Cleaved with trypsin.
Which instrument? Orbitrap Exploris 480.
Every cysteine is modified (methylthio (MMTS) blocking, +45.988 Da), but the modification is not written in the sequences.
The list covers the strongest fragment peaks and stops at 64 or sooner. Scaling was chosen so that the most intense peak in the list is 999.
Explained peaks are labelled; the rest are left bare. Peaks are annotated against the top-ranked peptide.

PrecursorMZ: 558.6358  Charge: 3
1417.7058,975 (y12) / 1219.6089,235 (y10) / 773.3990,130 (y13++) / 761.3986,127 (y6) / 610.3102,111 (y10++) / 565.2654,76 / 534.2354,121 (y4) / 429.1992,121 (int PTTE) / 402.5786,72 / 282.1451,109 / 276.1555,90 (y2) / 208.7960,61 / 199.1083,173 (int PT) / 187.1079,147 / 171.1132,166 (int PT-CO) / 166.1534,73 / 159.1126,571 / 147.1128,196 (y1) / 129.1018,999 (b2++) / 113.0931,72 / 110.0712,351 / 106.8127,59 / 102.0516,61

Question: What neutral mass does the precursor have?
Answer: 1672.886 Da, where the mass equals 3 times (m/z − 1.00728).

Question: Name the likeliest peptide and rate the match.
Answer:
  KKPTTEVEVKEEEK [99%]

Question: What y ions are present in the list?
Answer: y1, y2, y4, y6, y10, y12 and y13.

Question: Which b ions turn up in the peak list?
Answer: b2.

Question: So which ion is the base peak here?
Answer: That peak, m/z 129.1018, is b2++: the first 2 residues (KK), charge 2+.

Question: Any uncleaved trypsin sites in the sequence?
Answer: Yes; the enzyme missed 2, after K1 and K10.